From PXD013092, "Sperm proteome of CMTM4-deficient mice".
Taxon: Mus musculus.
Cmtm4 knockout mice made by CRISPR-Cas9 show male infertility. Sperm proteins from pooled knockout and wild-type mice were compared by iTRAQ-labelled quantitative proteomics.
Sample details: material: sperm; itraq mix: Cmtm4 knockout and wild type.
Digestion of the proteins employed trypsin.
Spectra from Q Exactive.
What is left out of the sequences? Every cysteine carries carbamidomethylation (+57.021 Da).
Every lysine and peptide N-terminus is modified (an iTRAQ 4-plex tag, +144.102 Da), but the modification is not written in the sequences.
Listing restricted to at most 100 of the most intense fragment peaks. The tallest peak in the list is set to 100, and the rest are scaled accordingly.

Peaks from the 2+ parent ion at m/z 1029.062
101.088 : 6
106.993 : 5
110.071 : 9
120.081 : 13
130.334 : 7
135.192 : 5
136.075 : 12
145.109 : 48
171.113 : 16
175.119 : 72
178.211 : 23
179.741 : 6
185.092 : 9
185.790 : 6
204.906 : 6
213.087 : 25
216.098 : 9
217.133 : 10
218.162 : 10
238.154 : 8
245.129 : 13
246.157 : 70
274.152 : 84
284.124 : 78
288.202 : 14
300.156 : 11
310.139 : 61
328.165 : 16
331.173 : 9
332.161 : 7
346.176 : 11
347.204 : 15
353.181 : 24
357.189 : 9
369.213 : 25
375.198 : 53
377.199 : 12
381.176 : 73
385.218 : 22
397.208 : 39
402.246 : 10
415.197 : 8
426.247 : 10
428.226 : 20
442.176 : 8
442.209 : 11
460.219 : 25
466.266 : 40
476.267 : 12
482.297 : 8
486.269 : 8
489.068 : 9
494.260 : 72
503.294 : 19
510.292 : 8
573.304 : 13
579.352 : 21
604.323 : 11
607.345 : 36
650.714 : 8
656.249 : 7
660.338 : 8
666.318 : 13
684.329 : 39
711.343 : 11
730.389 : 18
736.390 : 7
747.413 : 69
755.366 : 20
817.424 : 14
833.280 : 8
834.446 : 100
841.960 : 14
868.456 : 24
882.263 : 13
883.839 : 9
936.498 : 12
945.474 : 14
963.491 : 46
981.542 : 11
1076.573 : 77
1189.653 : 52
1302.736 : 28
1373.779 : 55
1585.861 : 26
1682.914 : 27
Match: ETPPDALILESPFTNIR
Probability correct: 0.90
Mods: only the fixed ones; Formula: C90[13C]3H149N22[15N]O29; Calculated monoisotopic mass: 2056.0963 Da; Bond coverage: 14 of 16; Protein's organism: Mus musculus; Neutral mass: 2056.109 Da; Order not fixed by the main ion series: P4-D5, P12-F13
Fragment matches: y1 = 175.119 | y2 = 288.202 | y3 = 402.246 | y4 = 503.294 | y6 = 747.413 | y7 = 834.446 | y8 = 963.491 | y9 = 1076.573 | y10 = 1189.653 | y11 = 1302.736 | y12 = 1373.779 | y14 = 1585.861 | y15 = 1682.914 | y15²⁺ = 841.960 | b1 = 274.152 | b2 = 375.198 | b5 = 684.329 | b6 = 755.366 | b7 = 868.456 | b8 = 981.542 | y3-NH3 = 385.218 | y4-NH3 = 486.269 | y6-NH3 = 730.389 | y7-NH3 = 817.424 | y8-H2O = 945.474 | y13-NH3²⁺ = 736.390 | b2-H2O = 357.189 | b5-H2O = 666.318 | a1 = 246.157 | a2 = 347.204 | int SP = 185.092 | int PD = 213.087 | int TN = 216.098 | int PF-CO = 217.133 | int PF = 245.129 | int PDA = 284.124 | int DAL = 300.156 | int PPD = 310.139 | int PFT-H2O = 328.165 | int SPF = 332.161 | int PFT = 346.176 | int PPDA = 381.176 | int PDAL = 397.208 | int PFTN = 460.219 | int PPDAL = 494.260 | int PDALI = 510.292 | int PFTNI = 573.304 | int PPDALI = 607.345 | imm F = 120.081 | intact tag = 145.109